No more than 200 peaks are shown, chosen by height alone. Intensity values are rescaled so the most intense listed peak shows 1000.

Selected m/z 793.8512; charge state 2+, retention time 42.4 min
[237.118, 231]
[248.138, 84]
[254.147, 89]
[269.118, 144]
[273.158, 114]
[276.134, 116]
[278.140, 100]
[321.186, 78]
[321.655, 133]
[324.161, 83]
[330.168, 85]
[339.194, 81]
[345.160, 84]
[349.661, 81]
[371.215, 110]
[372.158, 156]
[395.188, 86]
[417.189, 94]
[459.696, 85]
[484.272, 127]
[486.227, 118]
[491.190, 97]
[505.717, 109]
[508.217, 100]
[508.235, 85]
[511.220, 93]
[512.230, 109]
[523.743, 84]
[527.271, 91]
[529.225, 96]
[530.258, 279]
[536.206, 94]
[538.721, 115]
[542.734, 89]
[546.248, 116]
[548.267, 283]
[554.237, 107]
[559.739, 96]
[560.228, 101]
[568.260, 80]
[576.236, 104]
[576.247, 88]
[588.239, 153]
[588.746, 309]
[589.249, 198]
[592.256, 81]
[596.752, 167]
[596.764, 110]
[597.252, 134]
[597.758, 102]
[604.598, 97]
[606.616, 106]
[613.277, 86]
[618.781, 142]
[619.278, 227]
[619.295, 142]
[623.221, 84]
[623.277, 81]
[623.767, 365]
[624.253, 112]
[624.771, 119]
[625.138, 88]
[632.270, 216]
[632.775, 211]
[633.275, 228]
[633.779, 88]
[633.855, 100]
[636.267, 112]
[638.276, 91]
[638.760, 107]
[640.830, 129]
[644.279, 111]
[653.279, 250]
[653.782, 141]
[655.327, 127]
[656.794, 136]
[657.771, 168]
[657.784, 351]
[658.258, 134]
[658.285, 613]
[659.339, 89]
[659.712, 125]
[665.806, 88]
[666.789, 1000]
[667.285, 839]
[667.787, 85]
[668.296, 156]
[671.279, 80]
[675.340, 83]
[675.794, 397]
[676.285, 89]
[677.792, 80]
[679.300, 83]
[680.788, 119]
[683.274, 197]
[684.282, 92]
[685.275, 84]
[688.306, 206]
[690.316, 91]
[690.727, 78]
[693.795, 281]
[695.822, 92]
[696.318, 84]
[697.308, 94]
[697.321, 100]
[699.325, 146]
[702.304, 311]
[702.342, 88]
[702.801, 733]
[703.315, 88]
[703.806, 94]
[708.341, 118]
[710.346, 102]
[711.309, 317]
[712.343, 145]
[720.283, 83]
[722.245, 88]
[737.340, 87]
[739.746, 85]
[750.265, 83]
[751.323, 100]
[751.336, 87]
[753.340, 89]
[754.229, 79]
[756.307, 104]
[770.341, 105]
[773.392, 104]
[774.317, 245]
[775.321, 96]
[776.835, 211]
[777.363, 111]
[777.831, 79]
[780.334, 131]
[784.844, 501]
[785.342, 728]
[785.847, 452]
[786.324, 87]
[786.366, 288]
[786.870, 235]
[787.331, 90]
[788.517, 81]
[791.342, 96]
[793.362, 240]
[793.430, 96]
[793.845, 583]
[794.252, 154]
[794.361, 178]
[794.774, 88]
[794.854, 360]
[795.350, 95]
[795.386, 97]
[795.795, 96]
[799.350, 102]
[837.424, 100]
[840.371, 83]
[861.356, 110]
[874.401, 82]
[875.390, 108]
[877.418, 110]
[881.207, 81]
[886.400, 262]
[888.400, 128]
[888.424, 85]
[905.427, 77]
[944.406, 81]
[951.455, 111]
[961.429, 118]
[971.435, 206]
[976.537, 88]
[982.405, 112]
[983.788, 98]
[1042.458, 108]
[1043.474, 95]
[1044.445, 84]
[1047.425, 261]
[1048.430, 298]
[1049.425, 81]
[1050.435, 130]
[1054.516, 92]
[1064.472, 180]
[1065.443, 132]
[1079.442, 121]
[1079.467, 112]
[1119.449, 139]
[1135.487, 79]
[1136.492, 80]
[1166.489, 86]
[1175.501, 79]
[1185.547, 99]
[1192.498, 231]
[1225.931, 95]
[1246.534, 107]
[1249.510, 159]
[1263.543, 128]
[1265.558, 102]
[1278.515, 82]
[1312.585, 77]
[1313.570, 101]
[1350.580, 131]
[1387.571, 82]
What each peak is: 237.118 [y2+]; 248.138 [a2+]; 276.134 [b2+]; 372.158 [b3-H2O+]; 395.188 [y4+]; 536.206 [b4-NH3+]; 559.739 [b9-NH3++]; 588.239 [b10-NH3++]; 596.764 [b10++]; 623.277 [b11-H2O++]; 623.767 [b11-NH3++]; 632.270 [b11++]; 632.775 [b11++ isotope]; 633.275 [b11++ 2nd isotope]; 633.779 [b11++ 3rd isotope]; 636.267 [b5-H2O+]; 666.789 [b12-H2O++]; 667.285 [b12-H2O++ isotope]; 667.787 [b12-H2O++ 2nd isotope]; 675.794 [b12++]; 683.274 [y7+]; 684.282 [y7+ isotope]; 702.304 [b13-H2O++]; 702.801 [b13-NH3++]; 711.309 [b13++]; 774.317 [b6-NH3+]; 775.321 [b6-NH3+ isotope]; 784.844 [precursor-H2O++]; 785.342 [precursor-NH3++]; 785.847 [precursor-NH3++ isotope]; 791.342 [b6+]; 886.400 [b7-H2O+]; 1047.425 [b8-NH3+]; 1048.430 [b8-NH3+ isotope]; 1049.425 [b8-NH3+ 2nd isotope]; 1064.472 [b8+]; 1135.487 [b9+]; 1136.492 [b9+ isotope]; 1175.501 [b10-NH3+]; 1192.498 [b10+]; 1246.534 [b11-NH3+]; 1263.543 [b11+]; 1350.580 [b12+]
Best hit: QFNYTHIC(+57.02)AGASAF (confidence 0.99)
Theoretical neutral mass: 1585.6984 Da
Share of listed intensity explained: 35%
Cleavage: one end was not made by the enzyme

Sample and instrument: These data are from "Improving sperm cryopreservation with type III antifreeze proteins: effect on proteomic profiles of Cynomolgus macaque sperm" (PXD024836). The peptides result from digestion with trypsin. Instrument used: timsTOF Pro.